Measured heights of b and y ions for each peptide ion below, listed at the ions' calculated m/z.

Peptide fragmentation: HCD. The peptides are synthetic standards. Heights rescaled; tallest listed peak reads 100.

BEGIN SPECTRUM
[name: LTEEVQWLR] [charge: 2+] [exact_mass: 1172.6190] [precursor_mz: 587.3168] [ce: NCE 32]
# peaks
959.495;100.00 (y(7))
830.452;56.01 (y(6))
602.341;49.00 (y(4))
701.409;42.99 (y(5))
1060.542;37.99 (y(8))
474.282;29.00 (y(3))
215.139;26.00 (b(2))
175.119;20.00 (y(1))
288.203;13.00 (y(2))
473.224;6.00 (b(4))
344.182;3.00 (b(3))
351.208;2.00 (y(5)^2)
530.775;1.00 (y(8)^2)
572.293;1.00 (b(5))
END SPECTRUM

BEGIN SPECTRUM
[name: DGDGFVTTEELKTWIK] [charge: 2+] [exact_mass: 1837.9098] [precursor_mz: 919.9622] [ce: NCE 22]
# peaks
776.424;100.00 (y(13)^2)
862.449;93.99 (y(15)^2)
1248.683;87.99 (y(10))
492.173;50.00 (b(5))
591.241;43.99 (b(6))
1347.752;37.01 (y(11))
1147.636;36.01 (y(9))
547.324;35.01 (y(4))
674.380;29.00 (y(11)^2)
147.113;23.00 (y(1))
1046.588;22.00 (y(8))
446.276;21.00 (y(3))
917.545;20.00 (y(7))
260.197;18.99 (y(2))
747.914;18.01 (y(12)^2)
692.289;14.00 (b(7))
833.938;14.00 (y(14)^2)
675.419;13.00 (y(5))
345.104;12.00 (b(4))
788.503;12.00 (y(6))
790.367;10.00 (b(14)^2)
1692.812;10.00 (b(15))
1164.505;9.00 (b(11))
624.845;8.00 (y(10)^2)
846.909;8.00 (b(15)^2)
1393.648;8.00 (b(13))
1051.422;7.00 (b(10))
793.336;5.00 (b(8))
1292.600;5.00 (b(12))
922.379;4.00 (b(9))
1579.728;4.00 (b(14))
288.083;3.00 (b(3))
173.056;2.00 (b(2))
END SPECTRUM

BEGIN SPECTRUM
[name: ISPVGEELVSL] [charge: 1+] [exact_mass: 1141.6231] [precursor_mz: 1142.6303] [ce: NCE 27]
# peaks
924.504;100.00 (b(9))
825.435;91.02 (b(8))
712.351;87.99 (b(7))
942.514;60.01 (y(9))
583.309;20.00 (b(6))
1011.536;14.00 (b(10))
397.245;7.00 (b(4))
454.266;4.00 (b(5))
1029.546;4.00 (y(10))
746.393;3.00 (y(7))
219.134;2.00 (y(2))
298.176;2.00 (b(3))
318.202;2.00 (y(3))
560.329;2.00 (y(5))
431.286;1.00 (y(4))
END SPECTRUM

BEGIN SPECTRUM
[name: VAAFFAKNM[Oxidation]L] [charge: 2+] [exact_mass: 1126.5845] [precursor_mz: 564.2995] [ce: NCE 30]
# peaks
171.113;100.00 (b(2))
739.381;66.02 (y(6))
242.150;56.98 (b(3))
592.312;46.00 (y(5))
957.486;30.00 (y(8))
886.449;29.00 (y(7))
521.275;25.00 (y(4))
1028.523;13.00 (y(9))
132.102;12.00 (y(1))
393.180;10.00 (y(3))
389.218;8.00 (b(4))
443.728;7.00 (y(7)^2)
370.194;5.00 (y(6)^2)
279.137;4.00 (y(2))
849.462;4.00 (b(8))
996.497;3.00 (b(9))
536.287;2.00 (b(5))
END SPECTRUM

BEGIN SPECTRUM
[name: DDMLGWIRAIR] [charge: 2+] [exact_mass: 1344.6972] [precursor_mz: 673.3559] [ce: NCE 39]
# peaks
558.329;100.00 (y(9)^2)
175.119;87.01 (y(1))
615.842;41.99 (y(10)^2)
231.061;36.01 (b(2))
362.102;23.00 (b(3))
359.240;11.00 (y(3))
871.526;11.00 (y(7))
288.203;5.00 (y(2))
492.809;5.00 (y(8)^2)
987.472;5.00 (b(8))
628.425;4.00 (y(5))
1058.509;4.00 (b(9))
1171.593;4.00 (b(10))
814.505;3.00 (y(6))
984.610;3.00 (y(8))
END SPECTRUM

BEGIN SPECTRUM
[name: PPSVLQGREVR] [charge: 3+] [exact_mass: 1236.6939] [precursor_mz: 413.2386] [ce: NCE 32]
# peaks
570.828;100.00 (y(10)^2)
522.301;43.99 (y(9)^2)
274.187;18.99 (y(2))
175.119;15.00 (y(1))
478.785;10.00 (y(8)^2)
381.213;8.00 (b(4))
429.251;5.00 (y(7)^2)
195.113;1.00 (b(2))
372.709;1.00 (y(6)^2)
403.230;1.00 (y(3))
END SPECTRUM

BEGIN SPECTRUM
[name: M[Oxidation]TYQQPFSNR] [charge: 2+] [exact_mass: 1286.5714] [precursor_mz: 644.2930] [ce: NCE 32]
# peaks
620.315;100.00 (y(5))
748.374;30.00 (y(6))
876.432;30.00 (y(7))
249.090;26.00 (b(2))
1039.496;26.00 (y(8))
412.154;13.00 (b(3))
376.194;9.00 (y(3))
1140.543;6.00 (y(9))
523.262;5.00 (y(4))
540.212;5.00 (b(4))
175.119;4.00 (y(1))
289.162;3.00 (y(2))
668.271;3.00 (b(5))
310.661;2.00 (y(5)^2)
END SPECTRUM

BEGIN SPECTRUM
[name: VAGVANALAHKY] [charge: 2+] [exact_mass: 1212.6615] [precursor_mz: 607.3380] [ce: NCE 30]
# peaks
887.473;100.00 (y(8))
522.285;85.99 (y(10)^2)
557.804;81.98 (y(11)^2)
228.134;64.01 (b(3))
1043.563;60.99 (y(10))
171.113;41.99 (b(2))
816.436;37.01 (y(7))
447.235;30.00 (y(3))
310.176;27.00 (y(2))
518.272;25.00 (y(4))
327.203;23.00 (b(4))
182.081;21.00 (y(1))
631.356;17.00 (y(5))
444.240;16.00 (y(8)^2)
702.393;16.00 (y(6))
1114.600;14.00 (y(11))
516.801;13.00 (b(11)^2)
986.542;11.00 (y(9))
493.775;9.00 (y(9)^2)
904.500;8.00 (b(10))
398.240;6.00 (b(5))
583.320;5.00 (b(7))
512.283;3.00 (b(6))
696.404;3.00 (b(8))
408.722;2.00 (y(7)^2)
767.441;2.00 (b(9))
END SPECTRUM

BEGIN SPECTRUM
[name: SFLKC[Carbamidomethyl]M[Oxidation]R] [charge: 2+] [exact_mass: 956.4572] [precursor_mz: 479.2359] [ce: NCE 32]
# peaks
235.108;100.00 (b(2))
610.280;75.98 (y(4))
482.185;60.99 (y(3))
723.364;60.01 (y(5))
362.186;56.98 (y(5)^2)
305.644;25.00 (y(4)^2)
435.720;23.00 (y(6)^2)
175.119;9.00 (y(1))
348.192;7.00 (b(3))
322.154;5.00 (y(2))
636.317;3.00 (b(5))
END SPECTRUM

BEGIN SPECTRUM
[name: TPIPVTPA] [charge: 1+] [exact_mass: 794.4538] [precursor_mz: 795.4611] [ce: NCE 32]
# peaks
484.277;100.00 (y(5))
288.155;75.00 (y(3))
187.108;58.98 (y(2))
312.192;54.00 (b(3))
609.361;40.99 (b(6))
199.108;29.00 (b(2))
508.313;29.00 (b(5))
409.245;21.00 (b(4))
597.361;9.00 (y(6))
END SPECTRUM

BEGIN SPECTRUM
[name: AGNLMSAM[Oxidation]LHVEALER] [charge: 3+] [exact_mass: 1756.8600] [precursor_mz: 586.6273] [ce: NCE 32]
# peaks
636.324;100.00 (y(11)^2)
701.844;98.00 (y(12)^2)
243.109;75.98 (b(3))
853.453;42.99 (y(7))
716.394;35.01 (y(6))
617.325;30.00 (y(5))
592.808;26.00 (y(10)^2)
427.230;18.99 (y(7)^2)
356.193;17.00 (b(4))
557.290;17.00 (y(9)^2)
175.119;16.00 (y(1))
758.387;16.00 (y(13)^2)
966.537;16.00 (y(8))
129.066;15.00 (b(2))
488.283;13.00 (y(4))
483.772;7.00 (y(8)^2)
417.246;4.00 (y(3))
304.162;3.00 (y(2))
487.233;3.00 (b(5))
815.408;3.00 (y(14)^2)
843.919;3.00 (y(15)^2)
1271.641;3.00 (y(11))
1113.572;2.00 (y(9))
1184.609;1.00 (y(10))
END SPECTRUM

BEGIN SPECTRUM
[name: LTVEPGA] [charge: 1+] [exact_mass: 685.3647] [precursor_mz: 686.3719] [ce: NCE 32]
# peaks
244.129;100.00 (y(3))
147.076;15.00 (y(2))
215.139;10.00 (b(2))
443.250;6.00 (b(4))
314.207;3.00 (b(3))
373.172;3.00 (y(4))
END SPECTRUM

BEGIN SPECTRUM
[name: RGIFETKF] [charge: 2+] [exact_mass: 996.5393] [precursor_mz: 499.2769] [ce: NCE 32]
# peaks
603.325;100.00 (b(5))
704.373;77.98 (b(6))
474.282;25.00 (b(4))
166.086;24.00 (y(1))
294.181;22.00 (y(2))
832.468;17.00 (b(7))
395.229;9.00 (y(3))
327.214;8.00 (b(3))
END SPECTRUM